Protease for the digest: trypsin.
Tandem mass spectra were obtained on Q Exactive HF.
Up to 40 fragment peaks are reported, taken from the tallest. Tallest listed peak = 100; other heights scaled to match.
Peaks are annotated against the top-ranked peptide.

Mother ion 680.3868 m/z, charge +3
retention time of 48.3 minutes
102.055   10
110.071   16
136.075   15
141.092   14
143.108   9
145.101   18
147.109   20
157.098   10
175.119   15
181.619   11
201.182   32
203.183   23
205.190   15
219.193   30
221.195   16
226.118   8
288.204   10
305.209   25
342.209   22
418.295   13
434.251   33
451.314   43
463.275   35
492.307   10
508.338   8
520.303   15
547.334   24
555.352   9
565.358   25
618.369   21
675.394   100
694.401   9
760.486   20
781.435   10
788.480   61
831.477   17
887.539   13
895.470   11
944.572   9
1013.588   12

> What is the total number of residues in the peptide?
14 residues.

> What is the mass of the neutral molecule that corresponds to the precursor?
Subtract 1.00728 from the m/z and multiply the result by 3: 2038.139 Da.

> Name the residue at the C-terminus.
Lysine, K.

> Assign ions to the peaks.
451.314 y(1)+ +K(itraq8), 565.358 y(2)+ +N, 694.401 y(3)+ +E, 781.435 y(4)+ +S, 895.470 y(5)+ +N, 434.251 b(1)+ +(itraq8)-E, 547.334 b(2)+ +L, 618.369 b(3)+ +A, 675.394 b(4)+ +G, 788.480 b(5)+ +I, 887.539 b(6)+ +V, 944.572 b(7)+ +G, 1013.588 b(8)-H2O+, 760.486 a(5)+, 157.098 int VG, 102.055 immonium E, 305.209 cleaved tag

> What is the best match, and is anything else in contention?
  (itraq8)-ELAGIVGSLNSENK(itraq8), probability 99%

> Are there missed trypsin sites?
None were missed.

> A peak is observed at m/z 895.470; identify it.
The ion observed at m/z 895.470 is y(5)+. It represents the last 5 residues (NSENK), charge 1+.

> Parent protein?
THUMP domain-containing protein 1 (THUMPD1, A0A452E2L9), residues 215 to 228.

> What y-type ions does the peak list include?
y1, y2, y3, y4 and y5.